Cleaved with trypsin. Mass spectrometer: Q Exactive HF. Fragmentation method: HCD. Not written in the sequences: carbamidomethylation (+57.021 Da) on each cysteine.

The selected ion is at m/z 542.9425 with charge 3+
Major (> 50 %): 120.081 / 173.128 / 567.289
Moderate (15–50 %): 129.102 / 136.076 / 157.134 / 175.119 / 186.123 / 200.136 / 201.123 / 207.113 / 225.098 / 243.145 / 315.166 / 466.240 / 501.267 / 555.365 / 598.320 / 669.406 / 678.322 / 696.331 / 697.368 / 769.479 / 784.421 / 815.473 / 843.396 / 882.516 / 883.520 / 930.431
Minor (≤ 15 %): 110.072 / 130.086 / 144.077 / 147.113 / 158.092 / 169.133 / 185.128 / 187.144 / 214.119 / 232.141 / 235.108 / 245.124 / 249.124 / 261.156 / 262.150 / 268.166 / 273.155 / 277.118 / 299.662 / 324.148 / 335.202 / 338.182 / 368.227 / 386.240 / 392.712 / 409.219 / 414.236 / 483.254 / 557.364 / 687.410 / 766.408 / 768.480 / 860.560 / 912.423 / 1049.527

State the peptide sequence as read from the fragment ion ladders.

For precursor m/z 542.9425 and charge 3+: neutral mass 1625.806 Da.

With water plus a proton (19.018) as the starting point, the y ladder from the C-terminus reads:
y1 175.119: +156.101 = R
y2 262.150: +87.031 = S
y3 409.219: +147.069 = F
y4 466.240: +57.021 = G
y5 567.289: +101.049 = T
y6 696.331: +129.042 = E
y7 843.396: +147.065 = F
y8 930.431: +87.035 = S
Last y ion to MH+: 696.38 = a gap that this step does not resolve

b-ion series, N-terminus onward, starting at 1.007 (a proton):
b(n) 273.155: +272.148 = a gap that this step does not resolve
b(n) 386.240: +113.085 = L/I
b(n) 501.267: +115.027 = D
b(n) 598.320: +97.053 = P
b(n) 784.421: +186.101 = a mass that would fit S + V

The complement of y 930.431 lies 99.07 from b 598.320: V

What the steps support is [272.148 Da]LDPVSFETGFSR; they leave the rest open. I and L are not distinguished.

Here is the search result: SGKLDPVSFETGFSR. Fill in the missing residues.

The gap of 272.148 is SGK, calculated 272.148.
Its calculated mass is 1625.805 Da, and the precursor gives 1625.806.

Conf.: near certain
Peak assignments: 175.119 = y1; 262.150 = y2; 409.219 = y3; 466.240 = y4; 567.289 = y5; 696.331 = y6; 843.396 = y7; 930.431 = y8; 273.155 = b3; 386.240 = b4; 501.267 = b5; 598.320 = b6; 299.662 = b6++; 784.421 = b8; 392.712 = b8++; 158.092 = y1-NH3; 245.124 = y2-NH3; 678.322 = y6-H2O; 912.423 = y8-H2O; 368.227 = b4-H2O; 483.254 = b5-H2O; 766.408 = b8-H2O; 186.123 = GK internal; 207.113 = SF-CO internal; 235.108 = SF internal; 249.124 = FE-CO internal; 277.118 = FE internal; 414.236 = GKLD internal; 120.081 = F immonium